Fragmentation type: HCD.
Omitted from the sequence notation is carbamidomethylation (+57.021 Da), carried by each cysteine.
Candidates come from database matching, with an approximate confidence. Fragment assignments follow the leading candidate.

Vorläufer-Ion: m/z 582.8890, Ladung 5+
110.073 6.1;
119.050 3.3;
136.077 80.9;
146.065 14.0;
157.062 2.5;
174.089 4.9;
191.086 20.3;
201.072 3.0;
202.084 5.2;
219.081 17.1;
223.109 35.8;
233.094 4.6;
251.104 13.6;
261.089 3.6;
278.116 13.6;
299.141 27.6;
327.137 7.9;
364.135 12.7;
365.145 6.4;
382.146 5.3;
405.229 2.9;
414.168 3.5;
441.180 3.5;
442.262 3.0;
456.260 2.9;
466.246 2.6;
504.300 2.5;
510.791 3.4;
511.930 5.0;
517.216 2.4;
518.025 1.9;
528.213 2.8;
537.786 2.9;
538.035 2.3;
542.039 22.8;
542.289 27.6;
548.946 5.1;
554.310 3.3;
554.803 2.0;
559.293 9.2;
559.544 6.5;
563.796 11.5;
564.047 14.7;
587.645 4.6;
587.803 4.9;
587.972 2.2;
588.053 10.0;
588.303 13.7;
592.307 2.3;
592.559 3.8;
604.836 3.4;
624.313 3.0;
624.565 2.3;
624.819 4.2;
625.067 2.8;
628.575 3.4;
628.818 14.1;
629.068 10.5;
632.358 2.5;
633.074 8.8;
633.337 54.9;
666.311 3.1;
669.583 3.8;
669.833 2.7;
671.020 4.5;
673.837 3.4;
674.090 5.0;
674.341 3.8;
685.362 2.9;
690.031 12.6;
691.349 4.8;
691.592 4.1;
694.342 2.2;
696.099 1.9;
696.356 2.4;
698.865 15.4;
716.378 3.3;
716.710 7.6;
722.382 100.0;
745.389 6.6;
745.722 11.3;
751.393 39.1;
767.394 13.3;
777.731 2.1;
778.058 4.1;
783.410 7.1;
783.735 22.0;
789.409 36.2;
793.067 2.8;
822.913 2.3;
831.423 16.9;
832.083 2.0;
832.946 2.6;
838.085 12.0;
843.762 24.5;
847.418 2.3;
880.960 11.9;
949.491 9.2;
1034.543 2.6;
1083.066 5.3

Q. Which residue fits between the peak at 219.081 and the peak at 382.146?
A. The two peaks differ by 163.065; this matches tyrosine (Y), residue mass 163.063.

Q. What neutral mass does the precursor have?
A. 2909.409 Da [(m/z − 1.00728) × 5].

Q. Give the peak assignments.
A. y20+++ at 722.382 | Imm-Y at 136.077 | y21+++ at 751.393 | y22+++ at 789.409 | internal SY-CO at 223.109 | internal YY-CO at 299.141 | y23+++ at 843.762 | a2 at 191.086 | b2 at 219.081 | y15++ at 831.423 | y13++ at 698.865 | internal YN at 278.116 | internal SY at 251.104 | y14++ at 767.394 | b3-H2O at 364.135 | y19+++ at 690.031 | y16++ at 880.960 | y17++ at 949.491 | internal YY at 327.137 | Imm-H at 110.073 | y20++ at 1083.066 | b3 at 382.146 | internal NS at 202.084 | y14+++ at 511.930 | internal NS-CO at 174.089 | internal SY-H2O at 233.094 | y16+++ at 587.645 | y18+++ at 671.020 | internal SYY at 414.168 | internal YYN at 441.180 | y9++ at 510.791 | y11++ at 604.836 | y10++ at 554.310 | b2-H2O at 201.072 | y8++ at 442.262 | y4 at 456.260 | internal PGLH at 405.229 | internal SYYN at 528.213 | y13+++ at 466.246 | y19++ at 1034.543 | internal PGLHVQ at 632.358 | internal PGLHV at 504.300 | y15-NH3++ at 822.913

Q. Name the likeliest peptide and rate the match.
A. MSYYNSPGLHVQHMGTSHGITRPSPR
Posterior probability: 0.99

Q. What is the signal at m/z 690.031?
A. It is y19+++ at m/z 690.031: the last 19 residues (GLHVQHMGTSHGITRPSPR), charge 3+.

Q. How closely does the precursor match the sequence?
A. Compared with the calculated m/z (582.8835), the error amounts to +9.4 ppm.